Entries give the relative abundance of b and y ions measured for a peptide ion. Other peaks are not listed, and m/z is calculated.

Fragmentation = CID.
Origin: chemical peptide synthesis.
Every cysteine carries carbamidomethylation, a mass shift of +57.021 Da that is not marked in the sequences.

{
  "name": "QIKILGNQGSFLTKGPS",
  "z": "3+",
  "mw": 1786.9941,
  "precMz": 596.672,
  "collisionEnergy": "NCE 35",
  "peak_mz": [203.103, 242.150, 245.137, 260.124, 370.245, 375.213, 384.242, 388.219, 418.729, 447.240, 448.272, 476.782, 483.329, 489.267, 511.269, 520.298, 568.291, 602.351, 650.375, 653.434, 700.898, 709.886, 749.419, 764.946, 767.477, 773.933, 793.457, 830.475, 836.451, 841.983, 893.473, 895.536, 1039.589],
  "I": [0.100, 0.040, 0.020, 0.080, 0.020, 0.080, 0.040, 0.160, 0.040, 0.060, 0.100, 0.100, 0.060, 0.540, 0.360, 0.240, 0.300, 0.240, 0.280, 0.080, 0.120, 0.040, 0.420, 0.500, 0.140, 0.200, 0.600, 0.040, 0.180, 1.000, 0.260, 0.080, 0.040],
  "ann": ["y(2)", "b(2)", "y(5)^2", "y(3)", "b(3)", "y(7)^2", "b(7)^2", "y(4)", "y(8)^2", "y(9)^2", "b(8)^2", "b(9)^2", "b(4)", "y(5)", "y(10)^2", "b(10)^2", "y(11)^2", "y(6)", "b(12)^2", "b(6)", "b(13)^2", "y(14)^2", "y(7)", "b(14)^2", "b(7)", "y(15)^2", "b(15)^2", "y(16)^2", "y(8)", "b(16)^2", "y(9)", "b(8)", "b(10)"]
}

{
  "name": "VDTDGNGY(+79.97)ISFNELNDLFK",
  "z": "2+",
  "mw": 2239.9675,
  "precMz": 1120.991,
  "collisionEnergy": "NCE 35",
  "peak_mz": [407.265, 431.177, 488.199, 522.292, 602.242, 613.806, 636.335, 670.348, 749.419, 820.374, 878.462, 902.293, 905.906, 963.419, 992.505, 1013.943, 1015.377, 1071.457, 1102.409, 1139.573, 1226.605, 1249.477, 1339.689, 1363.520, 1492.563, 1582.719, 1605.647, 1639.740, 1719.690, 1753.783, 1810.805, 1834.717, 1947.801],
  "I": [0.050, 0.020, 0.020, 0.060, 0.040, 0.010, 0.140, 0.020, 0.170, 0.040, 0.150, 0.180, 0.140, 0.040, 0.460, 0.220, 0.250, 0.530, 0.300, 0.210, 1.000, 0.030, 0.480, 0.050, 0.060, 0.100, 0.020, 0.230, 0.030, 0.010, 0.050, 0.030, 0.010],
  "ann": ["y(3)", "b(4)", "b(5)", "y(4)", "b(6)", "y(10)^2", "y(5)", "y(11)^2", "y(6)", "y(13)^2", "y(7)", "b(8)", "y(15)^2", "y(16)^2", "y(8)", "y(17)^2", "b(9)", "y(18)^2", "b(10)", "y(9)", "y(10)", "b(11)", "y(11)", "b(12)", "b(13)", "y(12)", "b(14)", "y(13)", "b(15)", "y(14)", "y(15)", "b(16)", "b(17)"]
}

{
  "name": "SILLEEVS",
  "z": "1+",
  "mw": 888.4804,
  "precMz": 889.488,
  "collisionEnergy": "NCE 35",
  "peak_mz": [427.292, 556.334, 576.288, 685.377, 689.372, 784.445, 802.456],
  "I": [0.010, 0.050, 0.020, 0.250, 0.060, 1.000, 0.020],
  "ann": ["b(4)", "b(5)", "y(5)", "b(6)", "y(6)", "b(7)", "y(7)"]
}

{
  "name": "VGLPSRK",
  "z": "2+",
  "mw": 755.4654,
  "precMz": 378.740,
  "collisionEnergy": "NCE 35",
  "peak_mz": [147.113, 157.097, 244.153, 270.181, 300.695, 303.214, 305.687, 329.206, 367.234, 390.246, 454.266, 487.299, 600.383, 610.367, 657.404],
  "I": [0.030, 0.040, 0.110, 0.150, 0.300, 0.020, 0.020, 0.170, 0.200, 0.020, 0.190, 1.000, 0.040, 0.040, 0.070],
  "ann": ["y(1)", "b(2)", "y(4)^2", "b(3)", "y(5)^2", "y(2)", "b(6)^2", "y(6)^2", "b(4)", "y(3)", "b(5)", "y(4)", "y(5)", "b(6)", "y(6)"]
}

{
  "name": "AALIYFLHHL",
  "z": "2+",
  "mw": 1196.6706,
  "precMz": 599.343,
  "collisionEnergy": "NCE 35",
  "peak_mz": [256.166, 269.161, 369.250, 406.220, 415.221, 471.763, 519.304, 528.305, 532.313, 533.795, 563.824, 666.372, 679.381, 792.465, 829.436, 929.524, 942.520, 1055.604, 1066.583],
  "I": [0.250, 0.060, 0.130, 0.120, 0.060, 0.200, 0.170, 0.360, 0.130, 0.220, 0.180, 0.380, 0.110, 0.120, 1.000, 0.100, 0.240, 0.030, 0.030],
  "ann": ["b(3)", "y(2)", "b(4)", "y(3)", "y(6)^2", "y(7)^2", "y(4)", "y(8)^2", "b(5)", "b(9)^2", "y(9)^2", "y(5)", "b(6)", "b(7)", "y(6)", "b(8)", "y(7)", "y(8)", "b(9)"]
}

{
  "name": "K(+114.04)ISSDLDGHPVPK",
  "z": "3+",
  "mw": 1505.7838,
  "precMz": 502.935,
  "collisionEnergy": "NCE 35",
  "peak_mz": [147.113, 244.166, 289.176, 317.687, 343.234, 356.229, 375.201, 379.706, 431.743, 437.219, 440.287, 443.261, 489.256, 530.293, 532.772, 534.259, 576.288, 577.346, 582.786, 632.320, 632.830, 634.367, 645.320, 680.846, 749.394, 758.404, 862.478, 873.431, 930.453, 1067.512],
  "I": [0.010, 0.340, 0.030, 0.340, 0.020, 0.230, 0.070, 0.010, 0.470, 0.010, 0.420, 0.050, 0.090, 0.010, 0.070, 0.260, 1.000, 0.490, 0.040, 0.360, 0.310, 0.120, 0.330, 0.110, 0.130, 0.030, 0.020, 0.130, 0.040, 0.010],
  "ann": ["y(1)", "y(2)", "y(5)^2", "y(6)^2", "y(3)", "b(2)", "y(7)^2", "b(6)^2", "y(8)^2", "b(7)^2", "y(4)", "b(3)", "y(9)^2", "b(4)", "y(10)^2", "b(9)^2", "y(11)^2", "y(5)", "b(10)^2", "b(11)^2", "y(12)^2", "y(6)", "b(5)", "b(12)^2", "y(7)", "b(6)", "y(8)", "b(7)", "b(8)", "b(9)"]
}

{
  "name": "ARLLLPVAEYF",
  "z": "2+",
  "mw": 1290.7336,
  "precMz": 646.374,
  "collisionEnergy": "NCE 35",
  "peak_mz": [329.150, 417.782, 454.314, 458.192, 482.303, 529.229, 563.835, 567.398, 725.350, 763.519, 834.556, 838.435, 963.599, 1064.603, 1126.662],
  "I": [0.290, 0.030, 0.100, 0.040, 0.240, 0.070, 1.000, 0.730, 0.590, 0.180, 0.170, 0.090, 0.680, 0.020, 0.090],
  "ann": ["y(2)", "b(8)^2", "b(4)", "y(3)", "b(9)^2", "y(4)", "b(10)^2", "b(5)", "y(6)", "b(7)", "b(8)", "y(7)", "b(9)", "y(9)", "b(10)"]
}

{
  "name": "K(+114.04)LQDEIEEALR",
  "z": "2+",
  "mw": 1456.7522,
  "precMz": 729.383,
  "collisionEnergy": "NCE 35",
  "peak_mz": [288.203, 356.229, 359.240, 484.288, 485.746, 488.283, 550.267, 551.772, 599.315, 608.314, 617.325, 642.328, 841.441, 859.452, 970.484, 974.479, 1099.527, 1102.537, 1170.564, 1215.622, 1283.648],
  "I": [0.120, 0.400, 0.210, 0.350, 0.140, 0.410, 0.020, 0.030, 0.310, 0.070, 0.580, 0.060, 0.290, 0.310, 0.180, 0.660, 0.120, 1.000, 0.100, 0.080, 0.160],
  "ann": ["y(2)", "b(2)", "y(3)", "b(3)", "b(7)^2", "y(4)", "b(8)^2", "y(9)^2", "b(4)", "y(10)^2", "y(5)", "b(10)^2", "b(6)", "y(7)", "b(7)", "y(8)", "b(8)", "y(9)", "b(9)", "y(10)", "b(10)"]
}

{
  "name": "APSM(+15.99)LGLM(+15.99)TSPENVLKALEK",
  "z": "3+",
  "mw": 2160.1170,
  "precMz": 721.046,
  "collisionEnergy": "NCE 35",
  "peak_mz": [256.129, 276.155, 389.239, 400.766, 403.165, 457.787, 460.277, 516.249, 522.308, 570.835, 573.270, 588.372, 614.351, 664.875, 686.354, 701.456, 738.392, 794.934, 800.524, 823.445, 833.390, 851.431, 879.987, 886.950, 914.567, 934.437, 943.492, 953.505, 997.021, 1008.013, 1021.469, 1043.609, 1045.547, 1140.662, 1227.694, 1247.565, 1328.742, 1361.608],
  "I": [0.021, 0.062, 0.062, 0.021, 0.104, 0.208, 0.146, 0.146, 0.021, 0.792, 0.083, 0.188, 0.229, 0.500, 0.188, 0.438, 0.208, 0.167, 0.104, 1.000, 0.125, 0.021, 0.646, 0.104, 0.188, 0.104, 0.083, 0.167, 0.812, 0.042, 0.167, 0.042, 0.042, 0.542, 0.042, 0.042, 0.021, 0.021],
  "ann": ["b(3)", "y(2)", "y(3)", "y(7)^2", "b(4)", "y(8)^2", "y(4)", "b(5)", "y(9)^2", "y(10)^2", "b(6)", "y(5)", "y(11)^2", "y(12)^2", "b(7)", "y(6)", "y(13)^2", "y(14)^2", "y(7)", "y(15)^2", "b(8)", "b(16)^2", "y(16)^2", "b(17)^2", "y(8)", "b(9)", "b(18)^2", "y(17)^2", "y(18)^2", "b(19)^2", "b(10)", "y(9)", "y(19)^2", "y(10)", "y(11)", "b(12)", "y(12)", "b(13)"]
}